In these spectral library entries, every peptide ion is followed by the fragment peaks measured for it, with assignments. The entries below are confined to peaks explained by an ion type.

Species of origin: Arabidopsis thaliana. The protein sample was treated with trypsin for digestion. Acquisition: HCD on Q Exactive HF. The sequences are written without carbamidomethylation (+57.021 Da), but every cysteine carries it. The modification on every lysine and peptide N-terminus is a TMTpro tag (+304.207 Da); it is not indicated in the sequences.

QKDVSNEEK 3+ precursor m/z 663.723
305.214 / 683 tag ion
433.271 / 324 b1
451.320 / 999 y1
490.805 / 825 b3++
540.340 / 207 b4++
580.363 / 256 y2
691.395 / 201 y3-H2O
705.394 / 179 b7++
709.403 / 161 y3
769.920 / 159 b8++
778.937 / 142 y8++
823.452 / 169 y4
910.481 / 414 y5
1009.547 / 291 y6
How sure: 98%

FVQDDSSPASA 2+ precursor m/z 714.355
101.071 / 145 immonium Q
141.102 / 586 int PA-CO
157.097 / 59 int SP-CO
159.077 / 214 y2-H2O
169.097 / 999 int PA
177.087 / 288 y2
185.092 / 97 int SP
228.135 / 107 int VQ
230.114 / 84 y3-H2O
238.119 / 97 int SPA-H2O
244.093 / 75 int QD
248.125 / 88 y3
256.129 / 415 int SPA
305.214 / 308 tag ion
327.167 / 176 y4-H2O
343.160 / 61 int VQD
345.177 / 458 y4
424.287 / 112 a1
452.283 / 734 b1
523.355 / 92 a2
551.352 / 780 b2
679.410 / 371 b3
794.437 / 213 b4
909.462 / 436 b5
968.505 / 78 a6
978.485 / 142 b6-H2O
996.495 / 216 b6
1055.534 / 168 a7
1065.516 / 354 b7-H2O
1083.527 / 231 b7
How sure: 99%

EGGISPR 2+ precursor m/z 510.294
102.055 / 162 immonium E
112.087 / 344 immonium R-NH3
158.093 / 395 y1-NH3
175.119 / 999 y1
255.145 / 729 y2-NH3
272.172 / 379 y2
305.214 / 835 tag ion
342.178 / 238 y3-NH3
359.206 / 127 y3
434.258 / 212 b1
548.301 / 551 b3
586.332 / 713 y6
How sure: 98%

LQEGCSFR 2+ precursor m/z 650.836
101.072 / 84 immonium Q
102.055 / 78 immonium E
112.087 / 167 immonium R-NH3
120.081 / 403 immonium F
158.093 / 320 y1-NH3
175.119 / 999 y1
305.161 / 225 y2-NH3
305.214 / 475 tag ion
315.130 / 165 int QEG
322.187 / 202 y2
390.303 / 211 a1
392.193 / 147 y3-NH3
409.220 / 168 y3
418.298 / 504 b1
546.358 / 357 b2
609.244 / 106 y5-NH3
626.271 / 983 y5
675.400 / 244 b3
732.421 / 219 b4
755.313 / 150 y6
864.458 / 86 a5
866.346 / 120 y7-NH3
883.372 / 264 y7
892.452 / 103 b5
979.485 / 90 b6
How sure: 99%